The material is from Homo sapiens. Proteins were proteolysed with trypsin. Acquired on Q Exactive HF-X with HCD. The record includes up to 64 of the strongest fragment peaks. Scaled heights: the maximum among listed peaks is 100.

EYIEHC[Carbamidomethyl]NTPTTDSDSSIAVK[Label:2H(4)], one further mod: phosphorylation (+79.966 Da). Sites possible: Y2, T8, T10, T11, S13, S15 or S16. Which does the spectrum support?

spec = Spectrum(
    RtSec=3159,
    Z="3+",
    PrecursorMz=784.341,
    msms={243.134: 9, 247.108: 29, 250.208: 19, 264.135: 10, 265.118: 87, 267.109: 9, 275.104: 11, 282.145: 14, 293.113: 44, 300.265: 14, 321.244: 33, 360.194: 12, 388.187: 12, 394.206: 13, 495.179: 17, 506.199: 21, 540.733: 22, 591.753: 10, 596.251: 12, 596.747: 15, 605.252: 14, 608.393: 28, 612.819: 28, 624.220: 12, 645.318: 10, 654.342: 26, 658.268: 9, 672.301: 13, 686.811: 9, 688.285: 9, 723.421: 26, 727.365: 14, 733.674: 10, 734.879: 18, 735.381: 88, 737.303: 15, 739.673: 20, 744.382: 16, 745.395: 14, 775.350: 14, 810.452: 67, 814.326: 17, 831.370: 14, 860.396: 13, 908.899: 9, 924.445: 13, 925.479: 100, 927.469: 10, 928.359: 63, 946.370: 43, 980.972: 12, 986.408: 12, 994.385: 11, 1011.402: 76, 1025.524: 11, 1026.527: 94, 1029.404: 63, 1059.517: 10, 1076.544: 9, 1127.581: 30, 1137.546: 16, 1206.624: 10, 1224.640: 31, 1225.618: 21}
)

It is T8, and not T10, that fits y12 2+ at 612.819, y11 at 1127.581 and y12 at 1224.640. A modification at T8 accounts for y10 at 1026.527, y11 at 1127.581 and y12 at 1224.640, whereas one at T11 does not. y8 at 810.452, y9 at 925.479 and y10 at 1026.527: consistent with T8, not with S13. The site is T8, that is, EYIEHC[Carbamidomethyl]NT[Phospho]PTTDSDSSIAVK[Label:2H(4)].

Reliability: 99%
Fragment assignments: 243.134 is internal-IE | 250.208 is y2 | 265.118 is a2 | 267.109 is internal-EH | 275.104 is b2-H2O | 293.113 is b2 | 321.244 is y3 | 388.187 is b3-H2O | 608.393 is y6 | 612.819 is y12 2+ | 654.342 is y13-H3PO4 2+ | 672.301 is b5 | 723.421 is y7 | 810.452 is y8 | 814.326 is b6-H2O | 908.899 is y16 2+ | 925.479 is y9 | 928.359 is b7-H2O | 946.370 is b7 | 980.972 is y18-H3PO4 2+ | 1026.527 is y10 | 1029.404 is b8-H3PO4 | 1127.581 is y11 | 1206.624 is y12-H2O | 1224.640 is y12